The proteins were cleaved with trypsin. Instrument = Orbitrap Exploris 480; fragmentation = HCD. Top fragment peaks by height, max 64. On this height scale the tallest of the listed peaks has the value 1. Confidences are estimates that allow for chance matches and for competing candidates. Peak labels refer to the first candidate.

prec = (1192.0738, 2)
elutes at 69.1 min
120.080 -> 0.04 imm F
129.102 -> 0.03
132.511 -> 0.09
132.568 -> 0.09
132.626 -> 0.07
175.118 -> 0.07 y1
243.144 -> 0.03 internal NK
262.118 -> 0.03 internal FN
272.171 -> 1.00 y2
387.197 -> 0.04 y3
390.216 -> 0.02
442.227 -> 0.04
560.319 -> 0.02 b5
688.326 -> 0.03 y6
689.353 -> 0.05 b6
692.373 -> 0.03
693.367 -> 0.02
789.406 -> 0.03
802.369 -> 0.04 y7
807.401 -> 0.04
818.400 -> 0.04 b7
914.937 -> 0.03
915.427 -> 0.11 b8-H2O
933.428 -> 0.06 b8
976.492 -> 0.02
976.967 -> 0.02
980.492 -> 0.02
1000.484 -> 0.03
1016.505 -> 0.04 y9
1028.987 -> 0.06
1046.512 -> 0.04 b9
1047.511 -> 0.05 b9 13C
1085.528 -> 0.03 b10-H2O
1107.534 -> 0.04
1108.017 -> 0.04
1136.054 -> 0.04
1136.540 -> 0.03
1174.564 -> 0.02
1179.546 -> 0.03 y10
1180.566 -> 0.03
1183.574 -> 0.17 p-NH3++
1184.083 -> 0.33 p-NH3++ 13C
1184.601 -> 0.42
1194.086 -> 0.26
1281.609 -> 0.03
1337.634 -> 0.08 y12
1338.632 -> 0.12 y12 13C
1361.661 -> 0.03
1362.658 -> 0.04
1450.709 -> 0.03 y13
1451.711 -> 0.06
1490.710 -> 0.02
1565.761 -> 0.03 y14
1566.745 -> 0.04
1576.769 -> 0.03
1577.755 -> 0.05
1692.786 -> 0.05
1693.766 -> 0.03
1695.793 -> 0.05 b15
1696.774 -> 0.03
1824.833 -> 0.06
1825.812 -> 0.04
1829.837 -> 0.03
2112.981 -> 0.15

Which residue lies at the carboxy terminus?
The residue is arginine (R).

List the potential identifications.
AVFNKEEDIGTYTINSVDDPR
Estimated probability: 0.99